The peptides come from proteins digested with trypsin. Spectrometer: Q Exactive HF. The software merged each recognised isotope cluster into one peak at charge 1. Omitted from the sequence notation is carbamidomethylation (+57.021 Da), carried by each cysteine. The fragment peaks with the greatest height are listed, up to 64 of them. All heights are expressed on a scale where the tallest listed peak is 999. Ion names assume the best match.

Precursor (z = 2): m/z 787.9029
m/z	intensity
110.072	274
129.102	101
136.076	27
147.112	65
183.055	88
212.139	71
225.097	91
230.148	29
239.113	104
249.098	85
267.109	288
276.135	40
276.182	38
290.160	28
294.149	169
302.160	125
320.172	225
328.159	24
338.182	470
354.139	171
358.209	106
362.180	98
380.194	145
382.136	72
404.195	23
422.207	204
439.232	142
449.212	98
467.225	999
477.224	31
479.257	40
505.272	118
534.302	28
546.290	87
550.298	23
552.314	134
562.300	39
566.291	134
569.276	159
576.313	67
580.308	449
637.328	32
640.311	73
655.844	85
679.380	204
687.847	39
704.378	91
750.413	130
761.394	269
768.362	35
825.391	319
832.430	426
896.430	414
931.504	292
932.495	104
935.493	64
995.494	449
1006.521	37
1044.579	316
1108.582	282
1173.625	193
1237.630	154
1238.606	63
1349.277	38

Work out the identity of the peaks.
| m/z | ion |
|---|---|
| 147.112 | y1+ +K |
| 294.149 | y2+ +M[+15.9949] |
| 422.207 | y4+ +GA |
| 569.276 | y5+ +F |
| 640.311 | y6+ +A |
| 768.362 | y8+ +GA |
| 825.391 | y9+ +G |
| 896.430 | y10+ +A |
| 995.494 | y11+ +V |
| 1108.582 | y12+ +I |
| 1237.630 | y13+ +E |
| 687.847 | y14++ +H |
| 338.182 | b3+ +LSH |
| 467.225 | b4+ +E |
| 580.308 | b5+ +I |
| 679.380 | b6+ +V |
| 750.413 | b7+ +A |
| 935.493 | b10+ +GGA |
| 1006.521 | b11+ +A |
| 129.102 | y1-H2O+ |
| 230.148 | y2-CH4SO+ |
| 276.135 | y2-H2O+ |
| 358.209 | y4-CH4SO+ |
| 404.195 | y4-H2O+ |
| 576.313 | y6-CH4SO+ |
| 704.378 | y8-CH4SO+ |
| 761.394 | y9-CH4SO+ |
| 832.430 | y10-CH4SO+ |
| 931.504 | y11-CH4SO+ |
| 1044.579 | y12-CH4SO+ |
| 546.290 | y12-NH3++ |
| 1173.625 | y13-CH4SO+ |
| 655.844 | y14-CH4SO++ |
| 320.172 | b3-H2O+ |
| 449.212 | b4-H2O+ |
| 562.300 | b5-H2O+ |
| 439.232 | a4+ |
| 552.314 | a5+ |
| 225.097 | internal SH |
| 239.113 | internal HE-CO |
| 249.098 | internal HE-H2O |
| 267.109 | internal HE |
| 354.139 | internal SHE |
| 362.180 | internal HEI-H2O |
| 380.194 | internal HEI |
| 110.072 | imm H |

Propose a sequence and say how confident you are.
1. LSHEIVAGGAAFGAM[+15.9949]K 99%